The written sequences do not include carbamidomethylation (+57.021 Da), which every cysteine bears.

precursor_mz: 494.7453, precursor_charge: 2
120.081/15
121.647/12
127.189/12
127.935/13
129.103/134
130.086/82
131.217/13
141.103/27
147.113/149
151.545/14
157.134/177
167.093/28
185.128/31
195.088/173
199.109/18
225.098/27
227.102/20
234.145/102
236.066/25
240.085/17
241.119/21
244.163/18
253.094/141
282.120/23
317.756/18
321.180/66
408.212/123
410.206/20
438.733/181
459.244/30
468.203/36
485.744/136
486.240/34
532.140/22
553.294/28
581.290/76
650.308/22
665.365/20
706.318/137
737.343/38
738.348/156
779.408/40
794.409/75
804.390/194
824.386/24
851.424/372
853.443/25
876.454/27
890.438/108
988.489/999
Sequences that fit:
#1 HGSWLSSSK	high, 99%
Precursor mass error: -1.4 ppm; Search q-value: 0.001; Protein match: Nuclear pore complex protein Nup98-Nup96 (LOC113508908, A0A7E5X573); Protein's organism: Trichoplusia ni; Neutral mass: 987.476 Da; Order not shown by the fragments: none
Labelled peaks: 129.103 is y1-H2O; 130.086 is y1-NH3; 147.113 is y1; 167.093 is a2; 195.088 is b2; 234.145 is y2; 282.120 is b3; 321.180 is y3; 408.212 is y4; 468.203 is b4; 485.744 is prec-H2O++; 486.240 is prec-NH3++; 553.294 is a5; 581.290 is b5; 650.308 is b6-H2O; 737.343 is b7-H2O; 794.409 is y7; 851.424 is y8; 988.489 is prec

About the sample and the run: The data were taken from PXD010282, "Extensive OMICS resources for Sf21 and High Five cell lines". Species listed for the study: Spodoptera frugiperda and Trichoplusia ni. The sample: strain: High Five; material: cells; extract: tryptic peptides, high pH reversed-phase prefractionated; method: MaxQuant Andromeda peak list, HCD FTMS. The digesting enzyme was trypsin. Charge deconvolution was applied to those fragments whose charge was readable.